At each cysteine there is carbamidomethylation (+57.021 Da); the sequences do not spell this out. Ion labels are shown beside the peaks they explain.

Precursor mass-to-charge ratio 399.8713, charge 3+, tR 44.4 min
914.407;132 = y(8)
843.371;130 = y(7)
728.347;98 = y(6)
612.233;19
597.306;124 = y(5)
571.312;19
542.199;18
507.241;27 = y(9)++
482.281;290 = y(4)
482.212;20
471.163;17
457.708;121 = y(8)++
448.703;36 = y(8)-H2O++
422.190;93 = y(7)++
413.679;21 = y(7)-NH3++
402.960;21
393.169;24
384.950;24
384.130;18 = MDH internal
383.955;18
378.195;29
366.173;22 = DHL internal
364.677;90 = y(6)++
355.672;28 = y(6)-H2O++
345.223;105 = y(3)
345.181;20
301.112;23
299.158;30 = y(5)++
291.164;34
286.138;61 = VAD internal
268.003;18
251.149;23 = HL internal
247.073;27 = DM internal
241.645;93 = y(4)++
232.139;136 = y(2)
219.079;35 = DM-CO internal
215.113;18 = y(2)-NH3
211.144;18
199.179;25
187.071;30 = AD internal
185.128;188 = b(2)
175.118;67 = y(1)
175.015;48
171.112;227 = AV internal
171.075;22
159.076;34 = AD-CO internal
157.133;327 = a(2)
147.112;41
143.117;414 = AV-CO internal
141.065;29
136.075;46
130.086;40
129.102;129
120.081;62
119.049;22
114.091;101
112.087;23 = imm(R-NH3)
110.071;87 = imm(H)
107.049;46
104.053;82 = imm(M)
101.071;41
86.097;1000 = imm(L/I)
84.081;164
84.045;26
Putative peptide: LAVADMDHLGR, probability 0.99
Molecular formula: C50H84N16O16S
Theoretical neutral mass: 1196.5972 Da
Precursor mass error: -4.3 ppm
Share of listed intensity explained: 78%
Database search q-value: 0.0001
Source protein: Polyamine aminopropyltransferase (speE, A0A0K2GJR7)
Organism: Nitrospira moscoviensis

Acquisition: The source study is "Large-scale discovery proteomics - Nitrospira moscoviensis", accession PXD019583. Biological source: Nitrospira moscoviensis. The sample: run type: fraction series; strain: M-1; genome: NZ_CP011801.1; material: cells; medium: NOB mineral salts medium with nitrite; setting: membrane bioreactor, steady state; extract: soluble protein fraction, high pH reversed-phase fractionated; fraction: high pH fraction 4. The digestion used trypsin. Instrument = Q Exactive.